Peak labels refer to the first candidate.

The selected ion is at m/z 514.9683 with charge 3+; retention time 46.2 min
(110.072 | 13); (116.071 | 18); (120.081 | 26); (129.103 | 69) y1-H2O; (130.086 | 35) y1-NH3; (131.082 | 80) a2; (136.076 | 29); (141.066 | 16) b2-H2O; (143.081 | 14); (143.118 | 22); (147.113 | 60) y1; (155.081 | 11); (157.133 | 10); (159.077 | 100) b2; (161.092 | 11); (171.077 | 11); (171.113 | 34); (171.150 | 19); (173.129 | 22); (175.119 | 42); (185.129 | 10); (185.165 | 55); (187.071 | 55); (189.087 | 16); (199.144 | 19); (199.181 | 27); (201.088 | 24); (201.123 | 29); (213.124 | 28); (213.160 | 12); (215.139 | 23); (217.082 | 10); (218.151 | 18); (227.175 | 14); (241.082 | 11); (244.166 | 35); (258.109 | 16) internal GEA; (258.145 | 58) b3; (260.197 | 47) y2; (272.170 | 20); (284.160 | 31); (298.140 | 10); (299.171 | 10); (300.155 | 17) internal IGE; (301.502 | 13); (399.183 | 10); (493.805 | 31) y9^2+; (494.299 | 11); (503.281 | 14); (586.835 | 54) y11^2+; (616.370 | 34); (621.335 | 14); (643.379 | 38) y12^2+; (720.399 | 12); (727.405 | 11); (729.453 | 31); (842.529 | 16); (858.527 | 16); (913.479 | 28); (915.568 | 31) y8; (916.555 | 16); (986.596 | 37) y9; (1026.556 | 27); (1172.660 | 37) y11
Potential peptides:
  SAVIGEAGSLRIELK | 0.99
Theoretical neutral mass: 1541.8777 Da
Precursor error: +3.5 ppm
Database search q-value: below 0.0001
Protein match: Isocitrate dehydrogenase [NADP] (OGH68_02870, A0ABY6I0M4)
Species: Streptomyces peucetius
Measured neutral mass: 1541.883 Da
Residues whose order the peaks leave open: S1-A2, G5-E6, G8-E13

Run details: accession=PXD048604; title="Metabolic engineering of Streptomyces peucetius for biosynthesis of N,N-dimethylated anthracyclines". Origin (species): Streptomyces peucetius subsp. caesius. Enzyme: trypsin. Spectra were recorded on Q Exactive HF using HCD fragmentation.